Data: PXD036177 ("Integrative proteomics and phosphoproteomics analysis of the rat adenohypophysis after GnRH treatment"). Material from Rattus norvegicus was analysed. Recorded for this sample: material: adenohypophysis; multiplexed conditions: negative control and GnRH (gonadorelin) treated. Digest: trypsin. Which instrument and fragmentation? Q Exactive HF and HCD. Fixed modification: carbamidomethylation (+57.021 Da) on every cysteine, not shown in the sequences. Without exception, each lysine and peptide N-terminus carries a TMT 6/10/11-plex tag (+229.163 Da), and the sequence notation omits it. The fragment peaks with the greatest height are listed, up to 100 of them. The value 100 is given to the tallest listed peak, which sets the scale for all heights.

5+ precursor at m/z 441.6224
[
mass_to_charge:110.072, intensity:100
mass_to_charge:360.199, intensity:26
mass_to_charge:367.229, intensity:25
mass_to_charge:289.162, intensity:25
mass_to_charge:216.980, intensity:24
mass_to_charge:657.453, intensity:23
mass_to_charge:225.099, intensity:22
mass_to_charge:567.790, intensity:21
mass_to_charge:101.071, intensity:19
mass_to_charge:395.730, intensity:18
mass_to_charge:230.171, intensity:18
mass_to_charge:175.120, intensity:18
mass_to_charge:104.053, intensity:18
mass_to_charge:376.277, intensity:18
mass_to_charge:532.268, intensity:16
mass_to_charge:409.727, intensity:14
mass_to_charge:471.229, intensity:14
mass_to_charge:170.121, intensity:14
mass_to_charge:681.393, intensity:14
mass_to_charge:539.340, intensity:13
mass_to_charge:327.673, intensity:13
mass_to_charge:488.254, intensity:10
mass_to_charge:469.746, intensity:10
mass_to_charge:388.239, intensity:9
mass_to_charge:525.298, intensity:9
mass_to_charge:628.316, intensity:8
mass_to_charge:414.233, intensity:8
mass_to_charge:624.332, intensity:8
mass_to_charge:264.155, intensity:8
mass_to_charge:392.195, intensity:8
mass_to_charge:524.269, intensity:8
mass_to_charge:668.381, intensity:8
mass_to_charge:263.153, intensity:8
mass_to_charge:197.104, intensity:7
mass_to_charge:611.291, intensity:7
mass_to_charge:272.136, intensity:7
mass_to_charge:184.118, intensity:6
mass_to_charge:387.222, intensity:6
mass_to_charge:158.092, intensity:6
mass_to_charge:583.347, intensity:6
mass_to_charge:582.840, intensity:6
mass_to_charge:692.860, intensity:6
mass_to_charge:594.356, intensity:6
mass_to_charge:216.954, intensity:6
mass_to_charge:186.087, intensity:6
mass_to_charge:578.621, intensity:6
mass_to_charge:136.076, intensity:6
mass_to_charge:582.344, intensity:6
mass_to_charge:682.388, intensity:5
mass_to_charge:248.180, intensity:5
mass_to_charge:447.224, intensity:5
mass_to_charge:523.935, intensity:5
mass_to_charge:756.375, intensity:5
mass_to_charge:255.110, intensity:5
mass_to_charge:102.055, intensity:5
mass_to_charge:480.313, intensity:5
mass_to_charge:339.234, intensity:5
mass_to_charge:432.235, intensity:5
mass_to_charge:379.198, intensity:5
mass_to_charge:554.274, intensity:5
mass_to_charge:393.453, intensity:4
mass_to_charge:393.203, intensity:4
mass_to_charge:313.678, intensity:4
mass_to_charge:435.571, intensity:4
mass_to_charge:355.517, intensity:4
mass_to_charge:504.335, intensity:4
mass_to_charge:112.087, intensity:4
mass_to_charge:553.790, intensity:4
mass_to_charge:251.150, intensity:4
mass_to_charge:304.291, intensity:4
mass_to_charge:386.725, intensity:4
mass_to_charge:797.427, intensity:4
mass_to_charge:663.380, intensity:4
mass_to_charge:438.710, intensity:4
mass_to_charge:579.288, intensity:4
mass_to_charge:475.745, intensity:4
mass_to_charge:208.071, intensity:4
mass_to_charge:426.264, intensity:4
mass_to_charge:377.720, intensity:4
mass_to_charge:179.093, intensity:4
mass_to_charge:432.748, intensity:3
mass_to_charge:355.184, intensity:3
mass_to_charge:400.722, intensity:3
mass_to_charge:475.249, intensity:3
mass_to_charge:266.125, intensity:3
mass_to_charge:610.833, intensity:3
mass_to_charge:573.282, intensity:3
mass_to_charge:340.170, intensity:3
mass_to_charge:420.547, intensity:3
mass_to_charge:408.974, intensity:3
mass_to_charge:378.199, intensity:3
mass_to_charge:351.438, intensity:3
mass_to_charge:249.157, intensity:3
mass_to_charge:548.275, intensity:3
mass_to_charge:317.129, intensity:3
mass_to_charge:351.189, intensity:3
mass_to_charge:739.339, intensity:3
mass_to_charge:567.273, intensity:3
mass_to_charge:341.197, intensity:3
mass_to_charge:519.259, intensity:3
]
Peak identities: [(175.120, "y1"), (289.162, "y2"), (360.199, "y3"), (488.254, "y4"), (367.229, "b1"), (184.118, "b1++"), (480.313, "b2"), (594.356, "b3"), (681.393, "b4"), (341.197, "b4++"), (409.727, "b5++"), (475.249, "b6++"), (532.268, "b7++"), (355.184, "b7+++"), (567.790, "b8++"), (624.332, "b9++"), (692.860, "b10++"), (523.935, "b12+++"), (158.092, "y1-NH3"), (272.136, "y2-NH3"), (471.229, "y4-NH3"), (628.316, "y6-CH4SO"), (756.375, "y7-CH4SO"), (663.380, "b4-H2O"), (400.722, "b5-H2O++"), (339.234, "a1"), (186.087, "internal NA"), (197.104, "internal SH-CO"), (225.099, "internal SH"), (251.150, "internal LH"), (266.125, "internal HQ"), (317.129, "internal MNA"), (101.071, "imm. Q"), (104.053, "imm. M"), (110.072, "imm. H"), (112.087, "imm. R-NH3"), (230.171, "whole tag"), (355.517, "b7+++ M+1"), (524.269, "b12+++ M+1")]
First choice: HLNSHMNALHQGM(ox)QANR
P(correct): 0.99
Other candidates: nothing close
Chemical formula: C87[13C]4H147N32[15N]O27S2
Mass error: +3.0 ppm
Backbone bonds with an ion: 15 of 16
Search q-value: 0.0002
Precursor neutral mass: 2203.076 Da
Residues the ladder does not order: Q11-G12